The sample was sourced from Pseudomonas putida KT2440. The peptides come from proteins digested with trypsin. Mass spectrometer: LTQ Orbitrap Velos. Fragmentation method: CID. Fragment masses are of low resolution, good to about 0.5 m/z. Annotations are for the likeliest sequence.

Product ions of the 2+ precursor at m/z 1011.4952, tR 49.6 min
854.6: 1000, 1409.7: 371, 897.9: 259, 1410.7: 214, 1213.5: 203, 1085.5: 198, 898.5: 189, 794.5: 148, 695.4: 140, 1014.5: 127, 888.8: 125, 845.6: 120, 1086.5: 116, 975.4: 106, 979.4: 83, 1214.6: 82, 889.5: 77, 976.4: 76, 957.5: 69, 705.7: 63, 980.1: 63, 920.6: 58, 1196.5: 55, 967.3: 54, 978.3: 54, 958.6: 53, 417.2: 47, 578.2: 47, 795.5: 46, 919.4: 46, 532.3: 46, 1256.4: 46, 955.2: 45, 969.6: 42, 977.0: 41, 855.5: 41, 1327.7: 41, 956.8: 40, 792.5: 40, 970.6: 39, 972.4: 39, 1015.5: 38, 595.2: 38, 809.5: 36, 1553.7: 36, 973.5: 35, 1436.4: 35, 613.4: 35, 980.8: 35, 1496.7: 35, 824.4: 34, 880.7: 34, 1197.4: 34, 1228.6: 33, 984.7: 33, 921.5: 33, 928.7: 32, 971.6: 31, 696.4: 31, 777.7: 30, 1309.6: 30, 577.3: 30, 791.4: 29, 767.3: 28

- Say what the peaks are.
  417.2 → y3
532.3 → y4
595.2 → b7-H2O
613.4 → b7
695.4 → y5
696.4 → y5 isotope
791.4 → b9-H2O
794.5 → y6
795.5 → y6 isotope
809.5 → b9
845.6 → y16-H2O++
854.6 → y16++
897.9 → y17++
919.4 → b10-H2O
920.6 → b10-NH3
921.5 → b10-NH3 isotope
957.5 → y7
958.6 → y7 isotope
1014.5 → y8
1015.5 → y8 isotope
1085.5 → y9
1086.5 → y9 isotope
1196.5 → y10-NH3
1197.4 → y10-NH3 isotope
1213.5 → y10
1214.6 → y10 isotope
1228.6 → b13
1309.6 → b14-H2O
1327.7 → b14
1409.7 → y12
1410.7 → y12 isotope
1496.7 → y13
1553.7 → y14

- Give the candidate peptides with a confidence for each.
  INSPGGSPVQAGYVYDEIR (prob. 0.99)

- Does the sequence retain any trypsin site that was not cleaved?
  No site was missed.

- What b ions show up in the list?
  b7, b9, b13 and b14.

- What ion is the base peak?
  m/z 854.6 is assigned as y16++, that is, the last 16 residues (PGGSPVQAGYVYDEIR), charge 2+.

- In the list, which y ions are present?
  y3, y4, y5, y6, y7, y8, y9, y10, y12, y13, y14, y16 and y17.